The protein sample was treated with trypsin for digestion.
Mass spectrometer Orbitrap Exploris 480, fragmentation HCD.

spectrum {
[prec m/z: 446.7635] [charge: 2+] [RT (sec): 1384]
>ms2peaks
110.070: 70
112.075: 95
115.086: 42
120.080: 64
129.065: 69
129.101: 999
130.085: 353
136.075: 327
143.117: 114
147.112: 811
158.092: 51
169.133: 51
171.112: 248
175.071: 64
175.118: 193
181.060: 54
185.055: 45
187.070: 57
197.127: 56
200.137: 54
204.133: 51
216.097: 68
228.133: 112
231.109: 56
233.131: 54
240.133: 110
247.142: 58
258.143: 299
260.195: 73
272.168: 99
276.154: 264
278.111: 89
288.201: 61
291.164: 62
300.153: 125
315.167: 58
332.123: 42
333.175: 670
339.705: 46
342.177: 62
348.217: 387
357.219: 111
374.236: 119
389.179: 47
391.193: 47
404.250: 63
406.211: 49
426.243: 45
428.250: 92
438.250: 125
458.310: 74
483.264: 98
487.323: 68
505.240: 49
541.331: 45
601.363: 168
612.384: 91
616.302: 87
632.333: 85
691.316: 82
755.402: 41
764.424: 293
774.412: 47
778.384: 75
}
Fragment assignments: y1 at 147.112, y2 at 260.195, y3 at 374.236, y4 at 487.323, y5 at 601.363, y6 at 764.424, y1-H2O at 129.101, y1-NH3 at 130.085, b3-NH3 at 389.179, b5-NH3 at 616.302, p-NH3 2+ at 438.250, int NIN at 342.177, int YNI at 391.193, int YNIN at 505.240, imm Y at 136.075
Sequences that fit:
  KYNINLK	very high, 99%
Formula: C41H69N11O11; Calculated monoisotopic mass: 891.5178 Da; Mass error: -6.0 ppm; Cleavages seen: 6 of 6; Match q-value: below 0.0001; Order not fixed by the main ion series: none